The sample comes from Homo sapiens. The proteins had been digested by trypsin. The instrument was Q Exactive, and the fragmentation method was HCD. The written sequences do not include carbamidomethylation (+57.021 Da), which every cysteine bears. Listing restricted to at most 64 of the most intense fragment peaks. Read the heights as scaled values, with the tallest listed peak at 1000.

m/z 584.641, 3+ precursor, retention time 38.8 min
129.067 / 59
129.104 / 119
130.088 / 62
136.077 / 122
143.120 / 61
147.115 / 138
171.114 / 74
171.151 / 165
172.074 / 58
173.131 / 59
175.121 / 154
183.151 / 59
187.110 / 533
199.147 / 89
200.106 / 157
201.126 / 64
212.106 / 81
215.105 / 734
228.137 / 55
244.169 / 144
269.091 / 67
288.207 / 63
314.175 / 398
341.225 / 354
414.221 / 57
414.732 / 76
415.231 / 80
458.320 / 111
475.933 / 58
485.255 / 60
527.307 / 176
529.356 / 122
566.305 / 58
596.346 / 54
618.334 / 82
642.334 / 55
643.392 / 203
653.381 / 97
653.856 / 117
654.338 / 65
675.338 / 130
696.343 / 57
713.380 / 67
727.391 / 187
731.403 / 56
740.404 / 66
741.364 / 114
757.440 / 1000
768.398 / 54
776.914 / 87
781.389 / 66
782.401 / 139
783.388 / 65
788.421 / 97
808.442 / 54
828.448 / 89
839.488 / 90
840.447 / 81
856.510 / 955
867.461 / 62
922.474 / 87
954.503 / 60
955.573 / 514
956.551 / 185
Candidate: AQAPTSGADLSAHLWAR
Confidence: weak
Assigned peaks:
129.067 / 59 [?]
129.104 / 119 [?]
130.088 / 62 [?]
136.077 / 122 [?]
143.120 / 61 [?]
147.115 / 138 [?]
171.114 / 74 [?]
171.151 / 165 [?]
172.074 / 58 [?]
173.131 / 59 [?]
175.121 / 154 [y1]
183.151 / 59 [?]
187.110 / 533 [?]
199.147 / 89 [?]
200.106 / 157 [b2]
201.126 / 64 [?]
212.106 / 81 [?]
215.105 / 734 [?]
228.137 / 55 [?]
244.169 / 144 [?]
269.091 / 67 [?]
288.207 / 63 [?]
314.175 / 398 [?]
341.225 / 354 [?]
414.221 / 57 [?]
414.732 / 76 [?]
415.231 / 80 [?]
458.320 / 111 [?]
475.933 / 58 [?]
485.255 / 60 [?]
527.307 / 176 [?]
529.356 / 122 [?]
566.305 / 58 [?]
596.346 / 54 [?]
618.334 / 82 [?]
642.334 / 55 [y12++]
643.392 / 203 [?]
653.381 / 97 [?]
653.856 / 117 [?]
654.338 / 65 [?]
675.338 / 130 [?]
696.343 / 57 [?]
713.380 / 67 [?]
727.391 / 187 [?]
731.403 / 56 [?]
740.404 / 66 [?]
741.364 / 114 [y14++]
757.440 / 1000 [?]
768.398 / 54 [y15-NH3++]
776.914 / 87 [y15++]
781.389 / 66 [?]
782.401 / 139 [?]
783.388 / 65 [?]
788.421 / 97 [?]
808.442 / 54 [?]
828.448 / 89 [?]
839.488 / 90 [?]
840.447 / 81 [y7]
856.510 / 955 [?]
867.461 / 62 [?]
922.474 / 87 [?]
954.503 / 60 [?]
955.573 / 514 [?]
956.551 / 185 [?]